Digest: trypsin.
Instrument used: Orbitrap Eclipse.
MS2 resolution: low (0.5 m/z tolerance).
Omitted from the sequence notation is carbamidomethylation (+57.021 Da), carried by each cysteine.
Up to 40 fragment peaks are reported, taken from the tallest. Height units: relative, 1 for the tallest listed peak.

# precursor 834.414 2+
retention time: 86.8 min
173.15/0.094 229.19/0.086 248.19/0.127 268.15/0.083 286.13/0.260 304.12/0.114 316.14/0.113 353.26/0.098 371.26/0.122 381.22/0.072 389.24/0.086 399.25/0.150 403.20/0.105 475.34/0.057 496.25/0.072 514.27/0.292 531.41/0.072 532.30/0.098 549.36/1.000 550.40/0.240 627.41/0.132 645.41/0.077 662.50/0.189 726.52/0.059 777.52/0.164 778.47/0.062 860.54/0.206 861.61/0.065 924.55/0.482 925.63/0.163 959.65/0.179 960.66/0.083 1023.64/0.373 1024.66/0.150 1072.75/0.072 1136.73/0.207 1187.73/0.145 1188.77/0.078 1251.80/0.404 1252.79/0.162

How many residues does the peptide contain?
Number of residues: 15.

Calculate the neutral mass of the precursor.
Mass (neutral) 1666.813 Da, computed as (m/z − 1.00728) × 2.

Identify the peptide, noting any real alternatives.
{"ESSIDLVM(ox)DLPGFTK": "99%"}

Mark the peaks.
y2 (248.19), b3-H2O (286.13), b3 (304.12), a4 or y7++ (389.24), b4-H2O (399.25), b5-H2O (514.27), y5-H2O (531.41), b5 (532.30), y5 (549.36), y5 iso1 (550.40), b6-H2O (627.41), y6 (662.50), y7 (777.52), y7 iso1 (778.47), y8 (924.55), y8 iso1 (925.63), y9 (1023.64), y9 iso1 (1024.66), y10 (1136.73), y11 (1251.80), y11 iso1 (1252.79)

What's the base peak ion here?
Assignment for m/z 549.36: y5, i.e. the last 5 residues (PGFTK), charge 1+.

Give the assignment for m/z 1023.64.
m/z 1023.64 represents y9, namely the last 9 residues (VMDLPGFTK), charge 1+.